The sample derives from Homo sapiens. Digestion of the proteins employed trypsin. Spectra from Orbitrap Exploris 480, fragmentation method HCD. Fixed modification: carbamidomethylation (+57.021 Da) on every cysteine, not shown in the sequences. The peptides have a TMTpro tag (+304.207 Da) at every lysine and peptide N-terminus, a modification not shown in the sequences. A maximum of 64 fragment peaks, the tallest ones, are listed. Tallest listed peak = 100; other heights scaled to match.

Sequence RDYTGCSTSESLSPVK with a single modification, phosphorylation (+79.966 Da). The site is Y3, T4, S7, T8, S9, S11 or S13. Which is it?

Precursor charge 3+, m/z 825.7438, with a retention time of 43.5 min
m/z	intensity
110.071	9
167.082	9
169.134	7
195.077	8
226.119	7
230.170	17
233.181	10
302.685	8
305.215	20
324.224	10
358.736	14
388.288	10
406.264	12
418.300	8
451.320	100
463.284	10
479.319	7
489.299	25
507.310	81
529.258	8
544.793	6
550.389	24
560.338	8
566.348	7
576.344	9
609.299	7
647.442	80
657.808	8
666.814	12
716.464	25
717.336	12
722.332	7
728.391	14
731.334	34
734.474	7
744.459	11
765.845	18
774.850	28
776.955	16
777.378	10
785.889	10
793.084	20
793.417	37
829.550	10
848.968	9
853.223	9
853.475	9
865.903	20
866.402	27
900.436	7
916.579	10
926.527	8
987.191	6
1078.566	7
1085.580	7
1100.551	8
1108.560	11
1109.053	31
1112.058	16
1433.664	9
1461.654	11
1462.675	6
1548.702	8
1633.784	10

The residue carrying it is S13: RDYTGCSTSESLS[+79.9663]PVK. Take b11 2+ at 774.850 and b11 at 1548.702: this evidence fits S13 and not S11. The signal assigned to b9 2+ at 666.814, b10 2+ at 731.334 and b11 2+ at 774.850 is compatible with S13 and not with S9. Placement on S13 fits b9 2+ at 666.814, b10 2+ at 731.334 and b11 2+ at 774.850; placement on T8 does not.

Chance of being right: 0.98
Matched peaks: 305.215 -> intact tag; 324.224 -> y3 2+; 358.736 -> y4-H3PO4 2+; 451.320 -> y1; 529.258 -> b6 2+; 550.389 -> y2; 576.344 -> b2; 647.442 -> y3; 657.808 -> b9-H2O 2+; 666.814 -> b9 2+; 716.464 -> y4-H3PO4; 722.332 -> b10-H2O 2+; 731.334 -> b10 2+; 765.845 -> b11-H2O 2+; 774.850 -> b11 2+; 793.084 -> p-H3PO4 3+; 793.417 -> p-H3PO4 3+ 13C; 829.550 -> y5-H3PO4; 865.903 -> b13-H3PO4 2+; 866.402 -> b13-H3PO4 2+ 13C; 916.579 -> y6-H3PO4; 1433.664 -> a10; 1461.654 -> b10; 1548.702 -> b11